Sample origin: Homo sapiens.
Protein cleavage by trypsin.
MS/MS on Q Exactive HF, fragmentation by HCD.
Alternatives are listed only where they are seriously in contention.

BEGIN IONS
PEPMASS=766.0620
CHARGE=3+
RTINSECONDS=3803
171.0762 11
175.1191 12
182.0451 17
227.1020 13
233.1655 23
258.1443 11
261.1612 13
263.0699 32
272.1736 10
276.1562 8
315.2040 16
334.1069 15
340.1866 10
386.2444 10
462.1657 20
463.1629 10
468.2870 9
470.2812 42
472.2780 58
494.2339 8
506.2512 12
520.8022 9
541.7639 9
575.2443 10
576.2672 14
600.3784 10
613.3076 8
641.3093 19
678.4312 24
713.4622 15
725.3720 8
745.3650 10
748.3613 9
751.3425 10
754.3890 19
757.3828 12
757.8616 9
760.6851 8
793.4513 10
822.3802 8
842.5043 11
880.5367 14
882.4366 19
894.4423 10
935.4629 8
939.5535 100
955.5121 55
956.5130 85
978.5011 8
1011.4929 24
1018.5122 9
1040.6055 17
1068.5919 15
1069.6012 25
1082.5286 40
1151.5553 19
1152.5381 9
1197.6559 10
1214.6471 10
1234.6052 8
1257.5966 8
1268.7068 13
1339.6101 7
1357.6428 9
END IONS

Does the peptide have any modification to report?
Yes, report propionamide on C10.

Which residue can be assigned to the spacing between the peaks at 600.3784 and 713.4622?
It works out to 113.0838, which fits leucine or isoleucine (L/I) (residue mass 113.0841).

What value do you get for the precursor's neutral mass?
Using (m/z − 1.00728) × 3, the mass is 2295.164 Da.

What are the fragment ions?
* 227.1020 = PE internal
* 233.1655 = a2
* 258.1443 = y2-18
* 261.1612 = b2
* 276.1562 = y2
* 340.1866 = PEL internal
* 468.2870 = PELK internal
* 470.2812 = y8^2+
* 472.2780 = y4
* 494.2339 = LNEH internal
* 506.2512 = b8^2+
* 520.8022 = y9^2+
* 541.7639 = b9^2+
* 600.3784 = y5
* 613.3076 = a5
* 641.3093 = b5
* 713.4622 = y6
* 754.3890 = b6
* 842.5043 = y7
* 882.4366 = b7
* 939.5535 = y8
* 1011.4929 = b8
* 1018.5122 = y17^2+
* 1040.6055 = y9
* 1082.5286 = b9
* 1214.6471 = y10
* 1339.6101 = b11-18
* 1357.6428 = b11

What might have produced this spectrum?
FLNEHLQEAC(pam)TPELKPVEK [confident]

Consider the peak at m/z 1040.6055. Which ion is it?
The peak at m/z 1040.6055 belongs to y9, i.e. the last 9 residues (TPELKPVEK), charge 1+.

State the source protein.
Activating signal cointegrator 1 complex subunit 3 (ASCC3, Q8N3C0), residues 199 to 217.

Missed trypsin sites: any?
It has none.

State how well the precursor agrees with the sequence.
+3.2 ppm, based on a calculated m/z of 766.0596.